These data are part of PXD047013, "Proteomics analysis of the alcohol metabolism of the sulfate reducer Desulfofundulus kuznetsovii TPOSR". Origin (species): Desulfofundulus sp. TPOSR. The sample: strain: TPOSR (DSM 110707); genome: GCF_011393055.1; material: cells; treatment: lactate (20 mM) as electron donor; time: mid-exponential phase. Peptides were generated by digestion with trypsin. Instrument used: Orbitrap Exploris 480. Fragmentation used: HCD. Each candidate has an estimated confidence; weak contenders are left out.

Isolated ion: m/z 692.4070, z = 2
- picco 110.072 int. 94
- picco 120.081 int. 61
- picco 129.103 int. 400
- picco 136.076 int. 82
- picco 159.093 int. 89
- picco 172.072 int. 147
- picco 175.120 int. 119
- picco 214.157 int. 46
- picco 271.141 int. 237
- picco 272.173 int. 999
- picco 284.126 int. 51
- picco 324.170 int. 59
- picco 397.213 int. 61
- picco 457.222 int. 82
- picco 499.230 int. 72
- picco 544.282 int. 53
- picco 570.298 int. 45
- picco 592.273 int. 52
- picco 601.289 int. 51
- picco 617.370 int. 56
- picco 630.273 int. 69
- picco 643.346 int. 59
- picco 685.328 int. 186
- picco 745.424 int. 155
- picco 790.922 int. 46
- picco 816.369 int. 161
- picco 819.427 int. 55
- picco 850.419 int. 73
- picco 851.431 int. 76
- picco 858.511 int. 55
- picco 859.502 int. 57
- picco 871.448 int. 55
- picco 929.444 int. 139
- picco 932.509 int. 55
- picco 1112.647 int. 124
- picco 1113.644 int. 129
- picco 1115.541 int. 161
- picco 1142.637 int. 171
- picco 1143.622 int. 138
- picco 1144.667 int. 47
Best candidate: KLPDALFVIDPR, probable
Intensity explained: 39% | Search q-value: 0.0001 | Protein: Small ribosomal subunit protein uS2 (rpsB, A0A1M6B2R9) | Location: 156-167
Peak assignments: 272.173 = y2, 1142.637 = y10, 1113.644 = b10 isotope, 1112.647 = b10, 175.120 = y1, 397.213 = internal LPDA, 120.081 = imm F, 643.346 = internal PDALFV, 859.502 = y7, 544.282 = internal PDALF, 284.126 = internal PDA